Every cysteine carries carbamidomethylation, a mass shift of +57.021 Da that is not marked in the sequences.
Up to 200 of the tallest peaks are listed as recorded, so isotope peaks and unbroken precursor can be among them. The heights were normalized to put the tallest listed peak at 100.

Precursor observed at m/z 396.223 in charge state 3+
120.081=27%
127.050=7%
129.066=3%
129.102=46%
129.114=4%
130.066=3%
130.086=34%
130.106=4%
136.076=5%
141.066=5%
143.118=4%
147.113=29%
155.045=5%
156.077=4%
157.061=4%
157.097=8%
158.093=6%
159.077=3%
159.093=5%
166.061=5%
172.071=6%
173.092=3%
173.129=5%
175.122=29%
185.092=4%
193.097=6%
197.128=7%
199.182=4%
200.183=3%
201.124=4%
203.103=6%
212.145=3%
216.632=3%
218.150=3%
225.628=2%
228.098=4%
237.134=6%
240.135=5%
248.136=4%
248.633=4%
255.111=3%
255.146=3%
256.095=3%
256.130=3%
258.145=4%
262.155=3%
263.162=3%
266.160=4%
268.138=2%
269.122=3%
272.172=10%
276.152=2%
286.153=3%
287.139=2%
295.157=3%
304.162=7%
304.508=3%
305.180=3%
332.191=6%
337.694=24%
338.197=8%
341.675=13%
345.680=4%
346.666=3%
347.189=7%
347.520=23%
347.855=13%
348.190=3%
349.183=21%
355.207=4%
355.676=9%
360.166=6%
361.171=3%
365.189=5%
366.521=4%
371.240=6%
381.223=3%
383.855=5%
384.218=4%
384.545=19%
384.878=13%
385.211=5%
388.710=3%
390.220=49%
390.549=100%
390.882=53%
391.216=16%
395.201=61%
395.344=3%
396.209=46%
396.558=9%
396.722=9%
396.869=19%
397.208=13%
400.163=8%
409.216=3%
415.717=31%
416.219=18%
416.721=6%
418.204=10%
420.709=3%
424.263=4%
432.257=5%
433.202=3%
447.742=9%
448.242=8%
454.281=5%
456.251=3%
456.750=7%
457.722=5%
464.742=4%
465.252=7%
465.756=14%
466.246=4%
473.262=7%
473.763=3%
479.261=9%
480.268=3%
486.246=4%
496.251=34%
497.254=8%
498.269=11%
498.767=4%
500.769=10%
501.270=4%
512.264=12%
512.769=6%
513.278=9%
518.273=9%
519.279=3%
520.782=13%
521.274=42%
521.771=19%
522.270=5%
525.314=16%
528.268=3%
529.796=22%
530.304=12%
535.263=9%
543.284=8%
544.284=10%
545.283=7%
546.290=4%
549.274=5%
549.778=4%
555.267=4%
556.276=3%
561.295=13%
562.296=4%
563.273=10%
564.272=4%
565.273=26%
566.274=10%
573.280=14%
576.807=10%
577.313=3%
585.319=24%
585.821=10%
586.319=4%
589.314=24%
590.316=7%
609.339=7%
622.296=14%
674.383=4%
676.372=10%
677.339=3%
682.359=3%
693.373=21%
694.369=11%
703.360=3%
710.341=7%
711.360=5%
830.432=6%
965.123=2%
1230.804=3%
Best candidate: QQKQLEREK, very strong
Modified residues: none | Share of listed intensity explained: 32% | Bonds covered: 6 of 8 | Source protein: Protein FAM107B (A0A8P4GQL6) | Location: 115-123 | Measured neutral mass: 1185.647 Da | Residues the ladder does not order: Q2-Q4
Marked peaks:
147.113 → y_1
276.152 → y_2
432.257 → y_3
216.632 → y_3 2+
561.295 → y_4
674.383 → y_5
337.694 → y_5 2+
529.796 → y_8 2+
513.278 → b_4
456.251 → b_7 2+
520.782 → b_8 2+
129.102 → y_1-H2O
130.086 → y_1-NH3
258.145 → y_2-H2O
130.066 → y_2-NH3 2+
543.284 → y_4-H2O
496.251 → b_4-NH3
248.136 → b_4-H2O 2+
248.633 → b_4-NH3 2+
609.339 → b_5-NH3
447.742 → b_7-NH3 2+
512.264 → b_8-NH3 2+
390.220 → precursor-H2O 3+
390.549 → precursor-NH3 3+
129.114 → immonium R
338.197 → y_5 2+ iso1
390.882 → precursor-NH3 3+ iso1
391.216 → precursor-NH3 3+ iso2
448.242 → b_7-NH3 2+ iso1
497.254 → b_4-NH3 iso1
512.769 → b_8-NH3 2+ iso1
562.296 → y_4 iso1

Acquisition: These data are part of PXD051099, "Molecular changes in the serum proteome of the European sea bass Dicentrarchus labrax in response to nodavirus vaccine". Material from Dicentrarchus labrax was analysed. Sample details: material: blood serum. Protease used: trypsin. Spectrometer: Orbitrap Exploris 480.